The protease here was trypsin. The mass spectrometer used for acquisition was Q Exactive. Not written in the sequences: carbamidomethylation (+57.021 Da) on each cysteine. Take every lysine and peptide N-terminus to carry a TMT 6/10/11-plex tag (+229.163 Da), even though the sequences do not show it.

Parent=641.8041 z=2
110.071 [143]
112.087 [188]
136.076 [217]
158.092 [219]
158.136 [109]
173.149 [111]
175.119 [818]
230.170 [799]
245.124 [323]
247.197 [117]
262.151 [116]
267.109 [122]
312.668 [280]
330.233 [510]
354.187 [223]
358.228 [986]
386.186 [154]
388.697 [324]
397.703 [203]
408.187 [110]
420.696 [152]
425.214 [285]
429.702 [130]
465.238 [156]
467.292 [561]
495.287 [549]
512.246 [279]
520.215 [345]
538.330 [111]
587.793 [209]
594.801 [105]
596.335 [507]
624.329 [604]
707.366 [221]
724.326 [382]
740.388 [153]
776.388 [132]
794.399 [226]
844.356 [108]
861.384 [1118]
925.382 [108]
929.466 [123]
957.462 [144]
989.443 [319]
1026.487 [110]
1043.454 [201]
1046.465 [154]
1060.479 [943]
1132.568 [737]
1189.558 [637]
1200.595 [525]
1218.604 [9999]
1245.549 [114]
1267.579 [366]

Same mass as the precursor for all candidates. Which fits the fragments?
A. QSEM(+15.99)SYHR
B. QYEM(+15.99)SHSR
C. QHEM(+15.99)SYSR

C (QHEM(+15.99)SYSR).

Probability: 99%
Peak identities: Imm-H (110.07), Imm-R-NH3 (112.09), Imm-Y (136.08), y(1)-NH3 (158.09), y(1) (175.12), tag ion (230.17), y(2)-NH3 (245.12), y(2) (262.15), a(1) (330.23), b(1) (358.23), b(4)++ (386.19), y(3)-NH3 (408.19), b(5)-H2O++ (420.70), y(3) (425.21), b(5)++ (429.70), a(2) (467.29), b(2) (495.29), y(4) (512.25), a(3) (596.34), b(3) (624.33), b(4)-CH4SO (707.37), y(6)-CH4SO (724.33), b(5)-CH4SO (794.40), y(7)-CH4SO (861.38), y(7) (925.38), b(6)-CH4SO (957.46)